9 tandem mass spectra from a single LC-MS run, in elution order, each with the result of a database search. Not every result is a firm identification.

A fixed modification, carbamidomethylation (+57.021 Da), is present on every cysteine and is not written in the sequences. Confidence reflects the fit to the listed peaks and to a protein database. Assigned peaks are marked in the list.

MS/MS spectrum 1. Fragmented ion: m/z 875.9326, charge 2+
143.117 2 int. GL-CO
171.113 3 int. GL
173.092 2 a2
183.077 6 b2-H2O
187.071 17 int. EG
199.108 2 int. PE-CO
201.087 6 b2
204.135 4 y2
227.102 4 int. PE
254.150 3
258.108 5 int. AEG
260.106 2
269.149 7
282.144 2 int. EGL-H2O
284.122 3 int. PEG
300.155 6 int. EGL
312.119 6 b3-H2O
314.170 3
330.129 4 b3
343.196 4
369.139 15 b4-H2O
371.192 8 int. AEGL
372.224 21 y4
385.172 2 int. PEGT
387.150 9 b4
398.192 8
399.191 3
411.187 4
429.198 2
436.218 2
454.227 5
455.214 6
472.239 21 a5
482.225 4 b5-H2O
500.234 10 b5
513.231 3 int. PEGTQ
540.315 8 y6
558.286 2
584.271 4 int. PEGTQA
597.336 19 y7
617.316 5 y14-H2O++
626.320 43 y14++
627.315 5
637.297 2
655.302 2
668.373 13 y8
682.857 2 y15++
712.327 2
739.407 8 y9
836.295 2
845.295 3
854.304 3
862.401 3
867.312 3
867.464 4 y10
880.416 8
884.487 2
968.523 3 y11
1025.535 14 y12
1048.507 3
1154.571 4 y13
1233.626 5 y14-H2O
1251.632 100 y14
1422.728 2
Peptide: EAEGLPEGTQAAGPAPAGK, 99%

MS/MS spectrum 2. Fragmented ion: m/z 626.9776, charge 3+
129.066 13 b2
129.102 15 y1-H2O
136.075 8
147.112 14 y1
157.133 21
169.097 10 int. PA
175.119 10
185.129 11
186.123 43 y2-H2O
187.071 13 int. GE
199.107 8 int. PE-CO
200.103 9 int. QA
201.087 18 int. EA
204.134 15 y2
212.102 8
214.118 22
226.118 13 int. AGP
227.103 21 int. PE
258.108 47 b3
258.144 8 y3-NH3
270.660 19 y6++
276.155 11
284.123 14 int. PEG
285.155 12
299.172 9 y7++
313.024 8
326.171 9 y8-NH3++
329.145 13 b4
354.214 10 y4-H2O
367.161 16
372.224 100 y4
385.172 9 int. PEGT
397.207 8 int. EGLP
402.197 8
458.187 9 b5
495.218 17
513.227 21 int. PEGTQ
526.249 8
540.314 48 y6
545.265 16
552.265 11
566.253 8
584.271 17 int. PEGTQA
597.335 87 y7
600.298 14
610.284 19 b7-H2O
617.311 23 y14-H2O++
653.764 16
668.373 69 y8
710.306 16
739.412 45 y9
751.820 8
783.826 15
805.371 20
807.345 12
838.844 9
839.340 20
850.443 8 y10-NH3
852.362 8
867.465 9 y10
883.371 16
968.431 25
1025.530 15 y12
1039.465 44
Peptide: AGEAEGLPEGTQAAGPAPAGK, 99%

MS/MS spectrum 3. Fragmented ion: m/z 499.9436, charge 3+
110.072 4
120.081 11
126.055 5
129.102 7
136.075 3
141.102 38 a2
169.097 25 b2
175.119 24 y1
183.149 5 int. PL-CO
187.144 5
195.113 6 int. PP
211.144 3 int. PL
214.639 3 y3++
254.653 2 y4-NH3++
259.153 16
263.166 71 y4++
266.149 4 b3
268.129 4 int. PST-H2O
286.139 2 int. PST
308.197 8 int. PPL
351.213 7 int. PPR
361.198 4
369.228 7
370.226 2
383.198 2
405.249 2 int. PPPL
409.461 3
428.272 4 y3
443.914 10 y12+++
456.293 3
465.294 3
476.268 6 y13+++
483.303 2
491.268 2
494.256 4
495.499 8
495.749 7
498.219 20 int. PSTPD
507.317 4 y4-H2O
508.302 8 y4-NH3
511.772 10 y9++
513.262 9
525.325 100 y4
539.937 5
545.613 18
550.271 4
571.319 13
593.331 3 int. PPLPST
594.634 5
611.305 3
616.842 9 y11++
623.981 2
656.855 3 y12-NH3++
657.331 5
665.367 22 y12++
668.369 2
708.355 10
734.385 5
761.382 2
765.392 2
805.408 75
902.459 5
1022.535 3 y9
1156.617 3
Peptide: APPPLPSTPDPPRR, 90%

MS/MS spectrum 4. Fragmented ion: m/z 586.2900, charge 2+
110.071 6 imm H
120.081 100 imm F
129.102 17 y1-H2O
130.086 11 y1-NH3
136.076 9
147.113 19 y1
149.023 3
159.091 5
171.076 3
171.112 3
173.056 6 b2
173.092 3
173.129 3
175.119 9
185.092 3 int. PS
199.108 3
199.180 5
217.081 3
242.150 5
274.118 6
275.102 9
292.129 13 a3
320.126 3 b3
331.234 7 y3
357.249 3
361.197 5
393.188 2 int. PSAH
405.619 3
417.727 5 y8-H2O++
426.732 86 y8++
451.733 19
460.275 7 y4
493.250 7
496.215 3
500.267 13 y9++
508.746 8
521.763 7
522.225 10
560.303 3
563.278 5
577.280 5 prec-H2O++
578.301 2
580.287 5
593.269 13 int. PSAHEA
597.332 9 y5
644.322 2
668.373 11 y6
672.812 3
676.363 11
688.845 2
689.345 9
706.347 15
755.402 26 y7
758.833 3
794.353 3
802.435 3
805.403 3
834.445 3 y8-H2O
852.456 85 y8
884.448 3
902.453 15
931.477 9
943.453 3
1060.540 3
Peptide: N(deam)GFPSAHEALK, 99%

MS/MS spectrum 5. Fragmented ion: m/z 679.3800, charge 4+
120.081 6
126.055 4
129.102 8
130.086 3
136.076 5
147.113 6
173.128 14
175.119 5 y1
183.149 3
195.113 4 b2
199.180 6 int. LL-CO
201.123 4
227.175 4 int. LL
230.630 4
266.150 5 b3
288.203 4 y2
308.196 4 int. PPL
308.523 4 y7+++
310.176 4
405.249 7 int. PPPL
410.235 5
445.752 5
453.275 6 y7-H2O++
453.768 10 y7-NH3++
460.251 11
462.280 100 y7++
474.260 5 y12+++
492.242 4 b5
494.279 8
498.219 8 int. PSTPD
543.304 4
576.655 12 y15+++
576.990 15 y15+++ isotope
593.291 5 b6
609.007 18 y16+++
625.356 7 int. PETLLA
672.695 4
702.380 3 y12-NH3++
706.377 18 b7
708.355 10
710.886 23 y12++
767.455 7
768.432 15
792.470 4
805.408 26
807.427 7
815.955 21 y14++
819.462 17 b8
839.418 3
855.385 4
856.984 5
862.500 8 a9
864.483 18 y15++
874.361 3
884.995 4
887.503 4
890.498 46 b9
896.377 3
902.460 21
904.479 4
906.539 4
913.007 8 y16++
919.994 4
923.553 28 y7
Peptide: PPAPETLLAPPPLPSTPDPPRRELR, 99%

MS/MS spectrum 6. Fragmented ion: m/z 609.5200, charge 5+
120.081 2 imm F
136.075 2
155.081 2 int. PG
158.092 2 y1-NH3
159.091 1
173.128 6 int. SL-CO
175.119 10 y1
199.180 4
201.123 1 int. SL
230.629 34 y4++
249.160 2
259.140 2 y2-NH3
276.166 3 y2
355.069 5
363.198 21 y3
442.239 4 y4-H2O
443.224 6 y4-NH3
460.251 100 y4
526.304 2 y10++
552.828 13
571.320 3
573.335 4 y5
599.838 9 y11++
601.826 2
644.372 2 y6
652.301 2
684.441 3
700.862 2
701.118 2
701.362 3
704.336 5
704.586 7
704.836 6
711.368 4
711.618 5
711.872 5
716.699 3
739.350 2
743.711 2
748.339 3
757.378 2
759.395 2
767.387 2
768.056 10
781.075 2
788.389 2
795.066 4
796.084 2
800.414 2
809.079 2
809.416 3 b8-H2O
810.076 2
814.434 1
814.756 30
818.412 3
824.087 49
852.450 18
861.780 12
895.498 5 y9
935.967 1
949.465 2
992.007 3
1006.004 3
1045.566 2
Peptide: (carb)-EALKSAPSSFAPAGKSLCFRPGPALPSTR, 90%

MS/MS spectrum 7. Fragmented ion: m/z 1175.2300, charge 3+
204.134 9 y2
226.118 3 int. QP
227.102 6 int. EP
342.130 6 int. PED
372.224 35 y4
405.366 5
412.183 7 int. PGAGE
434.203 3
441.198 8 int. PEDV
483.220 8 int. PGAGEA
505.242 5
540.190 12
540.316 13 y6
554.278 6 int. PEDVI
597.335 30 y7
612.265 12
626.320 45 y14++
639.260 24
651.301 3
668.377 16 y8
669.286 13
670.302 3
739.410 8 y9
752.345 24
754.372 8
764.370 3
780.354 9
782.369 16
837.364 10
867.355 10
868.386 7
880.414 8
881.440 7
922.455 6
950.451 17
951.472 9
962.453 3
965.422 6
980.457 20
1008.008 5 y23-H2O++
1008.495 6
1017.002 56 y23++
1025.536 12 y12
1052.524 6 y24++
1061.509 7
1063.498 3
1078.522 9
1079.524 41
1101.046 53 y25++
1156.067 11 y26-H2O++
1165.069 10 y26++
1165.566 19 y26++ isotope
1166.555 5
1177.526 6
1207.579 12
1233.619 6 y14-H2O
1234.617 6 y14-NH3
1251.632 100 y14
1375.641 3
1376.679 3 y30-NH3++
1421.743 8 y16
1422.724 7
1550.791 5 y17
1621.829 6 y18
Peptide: PSEPEDVIDLVQPAPGAGEAEGLPEGTQAAGPAPAGK selected as M+1, 50% or PSEPEDVIDLVQ(deam)PAPGAGEAEGLPEGTQAAGPAPAGK, 40%
Either deamidation, or the instrument picked a heavier isotope.

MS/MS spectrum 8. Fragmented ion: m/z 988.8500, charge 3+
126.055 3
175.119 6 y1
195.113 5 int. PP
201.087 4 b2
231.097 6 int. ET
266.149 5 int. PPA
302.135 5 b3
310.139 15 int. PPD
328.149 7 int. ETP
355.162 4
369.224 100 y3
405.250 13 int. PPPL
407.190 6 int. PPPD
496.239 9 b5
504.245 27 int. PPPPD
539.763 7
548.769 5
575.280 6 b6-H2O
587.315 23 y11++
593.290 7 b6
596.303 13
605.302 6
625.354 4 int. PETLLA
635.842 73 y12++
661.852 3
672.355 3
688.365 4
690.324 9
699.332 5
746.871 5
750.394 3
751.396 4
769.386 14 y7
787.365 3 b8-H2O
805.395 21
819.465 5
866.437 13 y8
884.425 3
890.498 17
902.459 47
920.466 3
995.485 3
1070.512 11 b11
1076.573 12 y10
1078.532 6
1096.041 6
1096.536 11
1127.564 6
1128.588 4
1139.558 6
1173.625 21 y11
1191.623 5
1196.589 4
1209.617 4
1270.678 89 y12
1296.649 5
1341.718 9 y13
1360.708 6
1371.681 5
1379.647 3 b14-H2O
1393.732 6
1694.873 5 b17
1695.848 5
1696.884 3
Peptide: AETPPPPDPPAPETLLAPPPLPSTPDPPR, 90%

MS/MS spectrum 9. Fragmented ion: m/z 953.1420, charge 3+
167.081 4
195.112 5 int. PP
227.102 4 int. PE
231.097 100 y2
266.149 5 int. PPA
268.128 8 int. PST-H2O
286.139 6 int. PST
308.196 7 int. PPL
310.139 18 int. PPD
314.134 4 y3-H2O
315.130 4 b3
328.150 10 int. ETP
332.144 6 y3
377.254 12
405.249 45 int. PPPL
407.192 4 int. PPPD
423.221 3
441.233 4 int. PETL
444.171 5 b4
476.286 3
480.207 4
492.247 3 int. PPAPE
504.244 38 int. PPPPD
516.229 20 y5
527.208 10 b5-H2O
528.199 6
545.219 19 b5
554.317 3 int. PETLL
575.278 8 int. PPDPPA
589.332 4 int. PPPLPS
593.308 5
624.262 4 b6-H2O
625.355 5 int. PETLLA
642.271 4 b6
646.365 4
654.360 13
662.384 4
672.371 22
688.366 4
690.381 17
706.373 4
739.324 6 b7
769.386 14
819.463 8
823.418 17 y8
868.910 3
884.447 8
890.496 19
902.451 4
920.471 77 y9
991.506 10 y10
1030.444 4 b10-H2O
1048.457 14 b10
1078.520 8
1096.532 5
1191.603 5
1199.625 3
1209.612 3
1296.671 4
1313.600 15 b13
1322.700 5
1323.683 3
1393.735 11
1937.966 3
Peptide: QDAETPPPPDPPAPETLLAPPPLPSTPD, 90%

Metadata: The origin of the sample is Homo sapiens. MS2 fragmentation method: HCD.